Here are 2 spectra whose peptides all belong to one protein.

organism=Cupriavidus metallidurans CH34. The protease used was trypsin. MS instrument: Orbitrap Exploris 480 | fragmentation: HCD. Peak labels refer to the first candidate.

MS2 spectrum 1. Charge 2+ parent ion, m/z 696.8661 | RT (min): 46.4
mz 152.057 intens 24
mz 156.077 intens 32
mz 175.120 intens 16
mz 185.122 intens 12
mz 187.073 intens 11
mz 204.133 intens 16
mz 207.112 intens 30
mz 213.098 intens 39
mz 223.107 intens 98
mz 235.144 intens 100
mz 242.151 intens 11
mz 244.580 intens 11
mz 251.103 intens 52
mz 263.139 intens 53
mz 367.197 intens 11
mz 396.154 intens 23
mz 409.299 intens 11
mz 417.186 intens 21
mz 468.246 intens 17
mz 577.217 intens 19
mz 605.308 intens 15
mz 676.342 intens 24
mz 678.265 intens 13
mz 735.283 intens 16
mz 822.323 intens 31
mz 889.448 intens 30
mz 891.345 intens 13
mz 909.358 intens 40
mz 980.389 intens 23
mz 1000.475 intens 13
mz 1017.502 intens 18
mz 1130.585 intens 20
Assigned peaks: y2 +GK 204.133, y3 +Y 367.197, y4 +T 468.246, y5 +H 605.308, y6 +A 676.342, y8 +NV 889.448, y9 +Q 1017.502, y10 +I 1130.585, b2 +YV 263.139, y9-NH3 1000.475, a2 235.144
Call: YVIQNVAHTYGK
How sure: confident

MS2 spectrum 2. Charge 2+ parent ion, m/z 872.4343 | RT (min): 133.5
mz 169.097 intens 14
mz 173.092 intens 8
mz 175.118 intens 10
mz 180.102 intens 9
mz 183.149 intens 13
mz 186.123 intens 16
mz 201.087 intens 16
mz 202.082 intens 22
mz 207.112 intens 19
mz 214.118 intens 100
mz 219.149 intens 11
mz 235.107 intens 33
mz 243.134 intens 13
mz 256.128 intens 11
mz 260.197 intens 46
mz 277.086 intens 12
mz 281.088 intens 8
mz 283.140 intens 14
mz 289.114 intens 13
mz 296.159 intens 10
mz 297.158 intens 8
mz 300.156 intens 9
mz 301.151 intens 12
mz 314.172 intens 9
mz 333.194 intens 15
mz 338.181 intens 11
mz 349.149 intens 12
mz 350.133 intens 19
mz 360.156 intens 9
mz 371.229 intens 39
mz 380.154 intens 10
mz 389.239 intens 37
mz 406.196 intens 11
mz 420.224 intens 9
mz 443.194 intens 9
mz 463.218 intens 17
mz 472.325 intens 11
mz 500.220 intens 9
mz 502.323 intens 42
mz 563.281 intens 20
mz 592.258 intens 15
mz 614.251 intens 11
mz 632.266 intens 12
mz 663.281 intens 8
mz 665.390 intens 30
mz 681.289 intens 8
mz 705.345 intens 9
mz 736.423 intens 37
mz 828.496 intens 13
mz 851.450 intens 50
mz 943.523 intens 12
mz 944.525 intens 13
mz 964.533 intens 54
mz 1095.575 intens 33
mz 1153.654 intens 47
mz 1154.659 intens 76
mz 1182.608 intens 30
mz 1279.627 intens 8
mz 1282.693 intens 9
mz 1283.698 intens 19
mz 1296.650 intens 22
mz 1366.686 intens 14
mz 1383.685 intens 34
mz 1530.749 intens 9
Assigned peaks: y2 +LK 260.197, y3 +E 389.239, y4 +I 502.323, y5 +Y 665.390, y6 +A 736.423, y7 +D 851.450, y8 +L 964.533, y9 +M 1095.575, y10 +S 1182.608, y11 +N 1296.650, y12 +S 1383.685, y13 +F 1530.749, b3 +GGV 214.118, y3-H2O 371.229, y11-NH3 1279.627, b7-NH3 632.266, a3 186.123, internal-SN 202.082, internal-FS-CO 207.112, internal-FS 235.107, internal-IE 243.134, internal-SNS 289.114, internal-LDA 300.156, internal-FSN 349.149, internal-DAY 350.133, internal-MLD 360.156, internal-YIE 406.196, internal-LDAY 463.218
Call: GGVFSNSMLDAYIELK
How sure: confident

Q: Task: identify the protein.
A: Glutamine synthetase (glnA, Q1LLN5).

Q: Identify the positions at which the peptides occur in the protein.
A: YVIQNVAHTYGK (243-254), GGVFSNSMLDAYIELK (434-449).

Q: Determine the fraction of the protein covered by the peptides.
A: That is 28 of 471 residues, so 6%.